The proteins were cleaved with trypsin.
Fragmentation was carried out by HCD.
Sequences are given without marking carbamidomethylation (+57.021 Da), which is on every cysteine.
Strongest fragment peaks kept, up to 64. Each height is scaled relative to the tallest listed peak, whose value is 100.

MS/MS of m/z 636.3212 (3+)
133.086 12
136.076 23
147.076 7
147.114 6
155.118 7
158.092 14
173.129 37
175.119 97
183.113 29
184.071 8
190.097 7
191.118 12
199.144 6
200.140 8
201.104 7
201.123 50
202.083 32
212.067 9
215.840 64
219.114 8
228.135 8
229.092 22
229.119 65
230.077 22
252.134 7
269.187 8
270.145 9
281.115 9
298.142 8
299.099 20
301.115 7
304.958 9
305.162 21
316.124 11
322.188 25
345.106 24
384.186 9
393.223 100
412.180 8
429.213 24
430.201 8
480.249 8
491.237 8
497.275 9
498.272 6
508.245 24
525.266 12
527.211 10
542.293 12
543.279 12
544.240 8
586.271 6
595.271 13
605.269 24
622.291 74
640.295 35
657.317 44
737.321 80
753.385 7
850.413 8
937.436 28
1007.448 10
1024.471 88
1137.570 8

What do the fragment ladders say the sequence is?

Precursor at m/z 636.3212 and 3+, hence neutral mass 1905.942 Da.

Take water plus a proton (19.018) as the start and read the y series from the C-terminus:
y1 175.119: +156.101 = R
y2 322.188: +147.069 = F
y3 393.223: +71.035 = A
y4 508.245: +115.022 = D
y5 622.291: +114.046 = N
y6 737.321: +115.030 = D
y7 850.413: +113.092 = L/I
y8 937.436: +87.023 = S
y9 1024.471: +87.035 = S
y10 1137.570: +113.099 = L/I
Difference between MH+ and the last y ion: 769.38 = a gap (residues unknown)

b ions in order from the N-terminus, measured from a proton (1.007):
b2 229.119: +228.112 = a gap (could be D + L/I, or E + V, or M + P, in either order)
b? 543.279: +314.160 = a gap (could be K + W, in either order)
b? 657.317: +114.038 = N

Given the precursor mass, the b ion at 657.317 and the y ion at 1137.570 break bonds that are 113.07 apart: L/I

From these steps alone: [228.112 Da][314.160 Da]NLLSSLDNDAFR. Each L may be isoleucine.

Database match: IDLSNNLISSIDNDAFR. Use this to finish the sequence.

- ID: calculated 228.111, observed 228.112
- LSN: calculated 314.159, observed 314.160
Peptide mass: 1905.943 Da (calculated).

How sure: 0.99
Peak annotations:
  175.119 y1
  322.188 y2
  393.223 y3
  508.245 y4
  622.291 y5
  737.321 y6
  850.413 y7
  937.436 y8
  1024.471 y9
  1137.570 y10
  229.119 b2
  543.279 b5
  657.317 b6
  158.092 y1-NH3
  305.162 y2-NH3
  605.269 y5-NH3
  1007.448 y9-NH3
  525.266 b5-H2O
  640.295 b6-NH3
  753.385 b7-NH3
  201.123 a2
  184.071 int. SN-H2O
  191.118 int. AF-CO
  200.140 int. NL-CO
  202.083 int. SN
  219.114 int. AF
  228.135 int. NL
  229.092 int. NN
  230.077 int. DN
  301.115 int. NDA
  316.124 int. SNN
  345.106 int. DND
  429.213 int. LSNN